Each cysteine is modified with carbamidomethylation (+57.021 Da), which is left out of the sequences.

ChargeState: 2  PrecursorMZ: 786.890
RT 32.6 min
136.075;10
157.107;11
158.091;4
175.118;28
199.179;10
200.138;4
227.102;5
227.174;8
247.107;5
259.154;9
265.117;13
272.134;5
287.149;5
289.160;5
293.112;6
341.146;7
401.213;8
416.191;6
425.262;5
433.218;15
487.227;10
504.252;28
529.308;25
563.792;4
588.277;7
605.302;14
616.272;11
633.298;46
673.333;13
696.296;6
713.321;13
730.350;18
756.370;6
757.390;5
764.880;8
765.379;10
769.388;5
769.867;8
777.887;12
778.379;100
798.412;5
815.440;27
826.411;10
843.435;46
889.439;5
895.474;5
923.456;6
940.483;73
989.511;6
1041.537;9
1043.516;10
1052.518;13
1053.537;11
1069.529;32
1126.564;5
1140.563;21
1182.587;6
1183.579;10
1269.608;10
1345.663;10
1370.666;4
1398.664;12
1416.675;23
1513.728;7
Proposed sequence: RFEAEPLPENTNR
ID confidence: 99%
Other candidates: none
Mods: none
Chemical formula: C67H105N21O23
Share of listed intensity explained: 71%
Cleavages seen: 12 of 12
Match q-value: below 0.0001
Protein: Phosphatidylinositol 4-kinase type 2-alpha (PI4K2A, Q9BTU6)
Residues: 276-288
Taxon: Homo sapiens
Observed mass: 1571.765 Da
Stretches of unproven order: none
Explained peaks: 175.118 (y1) | 289.160 (y2) | 1140.563 (y10) | 1269.608 (y11) | 1416.675 (y12) | 433.218 (b3) | 504.252 (b4) | 633.298 (b5) | 730.350 (b6) | 843.435 (b7) | 940.483 (b8) | 1069.529 (b9) | 1183.579 (b10) | 1398.664 (b12) | 157.107 (y1-H2O) | 158.091 (y1-NH3) | 272.134 (y2-NH3) | 287.149 (b2-NH3) | 416.191 (b3-NH3) | 487.227 (b4-NH3) | 616.272 (b5-NH3) | 713.321 (b6-NH3) | 826.411 (b7-NH3) | 923.456 (b8-NH3) | 605.302 (a5) | 815.440 (a7) | 1041.537 (a9) | 1370.666 (a12) | 777.887 (prec-H2O^2) | 778.379 (prec-NH3^2) | 227.102 (internal EP) | 341.146 (internal PEN)

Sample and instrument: The biological source of the sample is Homo sapiens. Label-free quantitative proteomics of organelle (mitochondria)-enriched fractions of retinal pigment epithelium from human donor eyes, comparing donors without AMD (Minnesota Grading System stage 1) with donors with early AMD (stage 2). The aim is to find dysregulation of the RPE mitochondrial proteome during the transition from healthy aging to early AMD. Experimental condition: material: retinal pigment epithelium, organelle-enriched fraction; clinical group: early AMD (Minnesota Grading System stage 2). Protease for the digest: trypsin. Measured on Orbitrap Fusion Lumos.